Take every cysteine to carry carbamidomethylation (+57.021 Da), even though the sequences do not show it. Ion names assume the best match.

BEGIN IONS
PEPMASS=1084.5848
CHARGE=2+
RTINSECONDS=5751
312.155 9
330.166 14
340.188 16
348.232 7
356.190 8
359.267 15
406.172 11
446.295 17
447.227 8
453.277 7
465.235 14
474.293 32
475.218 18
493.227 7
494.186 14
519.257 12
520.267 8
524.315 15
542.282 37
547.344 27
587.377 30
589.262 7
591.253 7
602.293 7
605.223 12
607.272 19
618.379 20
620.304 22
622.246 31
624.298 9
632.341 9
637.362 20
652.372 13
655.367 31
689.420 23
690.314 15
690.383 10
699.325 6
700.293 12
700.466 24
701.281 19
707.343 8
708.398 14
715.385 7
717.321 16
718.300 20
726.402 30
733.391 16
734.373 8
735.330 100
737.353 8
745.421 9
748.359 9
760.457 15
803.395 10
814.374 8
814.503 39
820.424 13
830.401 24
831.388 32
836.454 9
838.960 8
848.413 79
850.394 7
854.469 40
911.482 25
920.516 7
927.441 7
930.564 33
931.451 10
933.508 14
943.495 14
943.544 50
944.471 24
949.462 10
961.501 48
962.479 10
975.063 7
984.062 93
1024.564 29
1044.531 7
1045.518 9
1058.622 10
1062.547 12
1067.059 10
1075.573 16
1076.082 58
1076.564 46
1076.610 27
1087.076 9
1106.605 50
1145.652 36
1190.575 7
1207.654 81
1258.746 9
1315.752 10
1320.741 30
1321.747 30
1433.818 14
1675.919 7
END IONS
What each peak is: [(359.267, "y3"), (943.544, "y8"), (1106.605, "y9"), (1207.654, "y10"), (1320.741, "y11"), (1433.818, "y12"), (1675.919, "y14"), (330.166, "b3"), (493.227, "b4"), (607.272, "b5"), (735.330, "b6"), (848.413, "b7"), (961.501, "b8"), (1062.547, "b9"), (708.398, "y12-H2O²⁺"), (911.482, "y15-NH3²⁺"), (312.155, "b3-H2O"), (475.218, "b4-H2O"), (589.262, "b5-H2O"), (717.321, "b6-H2O"), (718.300, "b6-NH3"), (830.401, "b7-H2O"), (831.388, "b7-NH3"), (943.495, "b8-H2O"), (944.471, "b8-NH3"), (1044.531, "b9-H2O"), (1045.518, "b9-NH3"), (465.235, "a4"), (707.343, "a6"), (820.424, "a7"), (933.508, "a8"), (1075.573, "parent-H2O²⁺"), (406.172, "internal YNQ"), (494.186, "internal DTYN"), (519.257, "internal YNQL"), (1321.747, "y11 M+1")]
Peptide candidates:
* IDTYNQLLTYENIMPIVK (fairly high, 90%)
Mods: none | Error: +14.5 ppm | Intensity explained: 43% | Cleavages seen: 9 of 17

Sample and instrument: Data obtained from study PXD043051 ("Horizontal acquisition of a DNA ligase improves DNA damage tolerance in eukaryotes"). The biological material was derived from Adineta vaga. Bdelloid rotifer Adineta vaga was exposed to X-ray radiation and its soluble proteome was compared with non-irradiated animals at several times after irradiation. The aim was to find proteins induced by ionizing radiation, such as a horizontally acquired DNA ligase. For digestion, trypsin was used. Instrument used: timsTOF Pro.